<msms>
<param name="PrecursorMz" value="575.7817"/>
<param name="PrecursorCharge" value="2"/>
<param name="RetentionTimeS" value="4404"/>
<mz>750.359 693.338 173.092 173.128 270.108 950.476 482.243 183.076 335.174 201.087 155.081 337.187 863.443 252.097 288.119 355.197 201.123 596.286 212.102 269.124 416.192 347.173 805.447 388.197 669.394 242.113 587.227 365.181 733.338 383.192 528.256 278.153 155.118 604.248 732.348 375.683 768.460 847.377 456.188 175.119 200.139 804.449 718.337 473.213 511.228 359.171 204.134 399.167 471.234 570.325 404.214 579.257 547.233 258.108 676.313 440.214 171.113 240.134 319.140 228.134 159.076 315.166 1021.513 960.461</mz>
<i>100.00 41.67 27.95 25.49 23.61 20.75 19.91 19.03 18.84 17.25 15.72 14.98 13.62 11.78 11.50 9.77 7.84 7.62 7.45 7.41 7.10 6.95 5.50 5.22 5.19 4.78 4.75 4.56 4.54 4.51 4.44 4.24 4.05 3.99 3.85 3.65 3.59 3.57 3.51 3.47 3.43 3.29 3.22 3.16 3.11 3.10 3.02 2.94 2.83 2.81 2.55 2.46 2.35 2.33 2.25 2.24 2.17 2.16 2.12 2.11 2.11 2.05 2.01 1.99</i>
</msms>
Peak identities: 278.153 (y2), 335.174 (y3), 482.243 (y4), 596.286 (y5), 693.338 (y6), 347.173 (y6(2+)), 750.359 (y7), 375.683 (y7(2+)), 863.443 (y8), 950.476 (y9), 1021.513 (y10), 201.087 (b2), 288.119 (b3), 579.257 (y5-17), 676.313 (y6-17), 733.338 (y7-17), 183.076 (b2-18), 270.108 (b3-18), 383.192 (b4-18), 440.214 (b5-18), 173.092 (a2), 155.081 (int GP), 159.076 (int AS), 171.113 (int LG), 173.128 (int SL-28), 201.123 (int SL), 212.102 (int PN), 269.124 (int GPN), 319.140 (int NFG), 355.197 (int SLGP), 359.171 (int PNF), 416.192 (int GPNF), 547.233 (int PNFGM)
Candidate: EASLGPNFGMK
Match probability: 0.99
Chemical formula: C50H79N13O16S
Precursor error: +0.0 ppm
Matched intensity: 78%
Bond coverage: 9 of 10
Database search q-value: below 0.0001
Source protein: Formate--tetrahydrofolate ligase (fhs1, Q5LNV0)
Position in protein: 97-107
Observed mass: 1149.549 Da

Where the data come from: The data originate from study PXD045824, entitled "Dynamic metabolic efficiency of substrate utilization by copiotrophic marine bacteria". Organisms in this study: Alteromonas macleodii and Ruegeria pomeroyi DSS-3. Recorded for this sample: strain: DSS-3; material: cells; medium: glucose + acetate. The digest was prepared with trypsin. The instrument in this experiment was Orbitrap Fusion.